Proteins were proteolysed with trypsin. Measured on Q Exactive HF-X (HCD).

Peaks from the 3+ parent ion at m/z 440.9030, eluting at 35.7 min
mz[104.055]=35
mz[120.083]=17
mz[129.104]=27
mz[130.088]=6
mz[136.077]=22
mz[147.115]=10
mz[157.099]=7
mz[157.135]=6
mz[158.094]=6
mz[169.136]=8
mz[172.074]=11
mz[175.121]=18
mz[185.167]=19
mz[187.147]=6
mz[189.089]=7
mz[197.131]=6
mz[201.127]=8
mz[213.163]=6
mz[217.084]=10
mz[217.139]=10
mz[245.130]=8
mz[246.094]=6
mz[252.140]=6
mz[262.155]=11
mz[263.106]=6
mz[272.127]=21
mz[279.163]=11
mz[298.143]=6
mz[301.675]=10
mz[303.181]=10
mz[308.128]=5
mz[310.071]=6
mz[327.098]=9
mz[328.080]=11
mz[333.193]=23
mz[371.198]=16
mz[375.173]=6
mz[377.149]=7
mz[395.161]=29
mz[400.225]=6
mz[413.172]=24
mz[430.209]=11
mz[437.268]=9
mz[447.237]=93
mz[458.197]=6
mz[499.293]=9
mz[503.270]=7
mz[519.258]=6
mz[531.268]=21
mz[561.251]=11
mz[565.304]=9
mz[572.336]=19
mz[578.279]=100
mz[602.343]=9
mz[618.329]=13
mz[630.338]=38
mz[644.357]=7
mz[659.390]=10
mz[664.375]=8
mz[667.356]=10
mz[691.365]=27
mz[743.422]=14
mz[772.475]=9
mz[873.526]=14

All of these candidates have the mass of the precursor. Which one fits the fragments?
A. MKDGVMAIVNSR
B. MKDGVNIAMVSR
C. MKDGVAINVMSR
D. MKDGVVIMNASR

D.

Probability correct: 98%
Fragment matches: 104.06 = immonium M; 129.10 = int GV-CO; 157.10 = int GV; 158.09 = y1-NH3; 175.12 = y1; 185.17 = int VI-CO; 213.16 = int VI; 245.13 = y2-NH3; 246.09 = int MN; 262.16 = y2; 272.13 = int DGV; 333.19 = y3; 371.20 = int DGVV; 375.17 = b3; 400.23 = int KDGV; 430.21 = y4-NH3; 447.24 = y4; 503.27 = a5; 531.27 = b5; 561.25 = y5-NH3; 578.28 = y5; 602.34 = a6; 630.34 = b6; 691.37 = y6; 743.42 = b7